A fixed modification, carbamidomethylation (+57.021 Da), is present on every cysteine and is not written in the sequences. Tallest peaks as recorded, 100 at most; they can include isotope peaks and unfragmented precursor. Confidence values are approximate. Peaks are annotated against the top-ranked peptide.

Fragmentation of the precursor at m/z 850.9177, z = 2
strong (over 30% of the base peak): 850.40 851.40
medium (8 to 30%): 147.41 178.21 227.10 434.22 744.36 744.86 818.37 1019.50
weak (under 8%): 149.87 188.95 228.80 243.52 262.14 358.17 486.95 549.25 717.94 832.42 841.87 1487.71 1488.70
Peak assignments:
434.22  y3+
549.25  y4+
744.36  y12++
1019.50  y8+
1487.71  y12+
Hits:
1. VNPEELENKVDMQR 90%
PTMs: none
Mass error: +0.5 ppm
Intensity explained: 18%
Bond coverage: 4 of 13
Source protein: Cyclin-L1-like (LOC113493744, A0A7E5VGU7)
Location: 271-284
Organism: Trichoplusia ni
Measured neutral mass: 1699.821 Da
Order taken from the database: V1-N2, P3-L6, E7-V10, M12-R14

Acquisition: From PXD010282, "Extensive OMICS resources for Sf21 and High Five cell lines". The study covers Spodoptera frugiperda and Trichoplusia ni. Conditions of this sample: strain: High Five; material: cells; extract: tryptic peptides, high pH reversed-phase prefractionated; method: MaxQuant Andromeda peak list, HCD FTMS. enzyme=trypsin. Fragment m/z values are singly charged equivalents where a charge could be assigned, and as recorded otherwise.